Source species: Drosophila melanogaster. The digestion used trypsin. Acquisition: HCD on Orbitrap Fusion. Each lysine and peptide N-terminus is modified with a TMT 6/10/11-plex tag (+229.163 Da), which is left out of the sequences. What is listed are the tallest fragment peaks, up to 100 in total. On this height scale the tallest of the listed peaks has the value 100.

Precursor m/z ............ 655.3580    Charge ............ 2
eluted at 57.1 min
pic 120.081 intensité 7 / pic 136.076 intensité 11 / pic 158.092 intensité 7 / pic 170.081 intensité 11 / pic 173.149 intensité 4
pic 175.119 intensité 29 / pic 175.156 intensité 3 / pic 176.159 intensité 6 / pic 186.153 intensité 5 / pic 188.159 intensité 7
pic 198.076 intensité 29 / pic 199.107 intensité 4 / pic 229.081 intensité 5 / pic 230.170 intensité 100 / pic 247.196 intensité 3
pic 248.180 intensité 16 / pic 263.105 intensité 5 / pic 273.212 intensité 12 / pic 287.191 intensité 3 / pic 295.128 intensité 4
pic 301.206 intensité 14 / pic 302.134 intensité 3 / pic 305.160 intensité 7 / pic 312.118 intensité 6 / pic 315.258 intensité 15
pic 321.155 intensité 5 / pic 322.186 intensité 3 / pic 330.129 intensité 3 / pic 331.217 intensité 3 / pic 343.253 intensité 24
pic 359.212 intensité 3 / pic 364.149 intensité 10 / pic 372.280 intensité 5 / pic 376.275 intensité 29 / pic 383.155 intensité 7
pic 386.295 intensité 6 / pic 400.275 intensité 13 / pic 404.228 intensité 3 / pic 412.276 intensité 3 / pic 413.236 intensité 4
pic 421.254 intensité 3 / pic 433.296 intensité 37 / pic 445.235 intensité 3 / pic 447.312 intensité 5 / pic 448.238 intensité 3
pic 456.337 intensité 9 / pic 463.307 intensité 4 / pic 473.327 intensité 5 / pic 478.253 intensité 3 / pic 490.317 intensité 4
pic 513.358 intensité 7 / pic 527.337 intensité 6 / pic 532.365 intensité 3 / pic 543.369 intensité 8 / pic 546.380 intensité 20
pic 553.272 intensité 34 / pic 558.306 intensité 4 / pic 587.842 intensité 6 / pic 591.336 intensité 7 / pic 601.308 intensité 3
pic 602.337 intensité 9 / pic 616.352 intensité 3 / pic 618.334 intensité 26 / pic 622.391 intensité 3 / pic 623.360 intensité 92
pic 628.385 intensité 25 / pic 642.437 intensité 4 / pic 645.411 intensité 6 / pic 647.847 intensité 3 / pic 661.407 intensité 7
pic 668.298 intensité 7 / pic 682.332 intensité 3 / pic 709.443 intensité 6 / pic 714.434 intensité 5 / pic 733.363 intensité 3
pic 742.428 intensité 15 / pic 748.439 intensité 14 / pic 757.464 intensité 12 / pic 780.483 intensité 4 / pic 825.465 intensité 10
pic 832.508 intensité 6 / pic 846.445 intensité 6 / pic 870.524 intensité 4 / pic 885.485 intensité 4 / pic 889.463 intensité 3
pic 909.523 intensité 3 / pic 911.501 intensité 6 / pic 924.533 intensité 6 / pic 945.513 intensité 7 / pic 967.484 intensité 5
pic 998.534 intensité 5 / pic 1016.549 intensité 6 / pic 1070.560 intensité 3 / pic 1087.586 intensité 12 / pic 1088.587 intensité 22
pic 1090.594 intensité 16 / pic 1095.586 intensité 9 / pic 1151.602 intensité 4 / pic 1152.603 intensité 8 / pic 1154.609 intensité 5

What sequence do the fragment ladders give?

The 2+ precursor at m/z 655.3580 corresponds to a neutral mass of 1308.701 Da.

For the y series, read from the C-terminus and start from water plus a proton (19.018):
y1 175.119: +156.101 = R
y2 322.186: +147.067 = F
y3 421.254: +99.068 = V
y5 682.332: +261.078 = a gap consistent with M(+15.99) + N
Intact peptide (MH+) less the final y ion: 627.38 = unidentified residues

Here is the b series, read from the N-terminus and starting from a proton (1.007):
b1 301.206: +300.199 = A with the terminal +229.16
b2 400.275: +99.069 = V
b3 513.358: +113.083 = L/I
b4 628.385: +115.027 = D
b5 742.428: +114.043 = N
b6 889.463: +147.035 = M(+15.99)
Last b ion to MH+ minus water: 402.24 = unidentified residues

The peptide in the match is AVIDNM[+15.9949]VFR, at 1308.706 Da by calculation. The ladders do not distinguish L from I.

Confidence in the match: 99%
Interpreted peaks:
* 230.170 = intact tag
* 623.360 = precursor-64(2+)
* 175.119 = y1
* 618.334 = y5-64
* 628.385 = b4
* 742.428 = b5
* 301.206 = b1
* 400.275 = b2
* 273.212 = a1
* 825.465 = b6-64
* 120.081 = imm(F)
* 945.513 = y8-64
* 158.092 = y1-17
* 513.358 = b3
* 305.160 = y2-17
* 846.445 = y7-64
* 924.533 = b7-64
* 714.434 = a5
* 372.280 = a2
* 322.186 = y2
* 733.363 = y6-64
* 682.332 = y5
* 889.463 = b6
* 404.228 = y3-17
* 421.254 = y3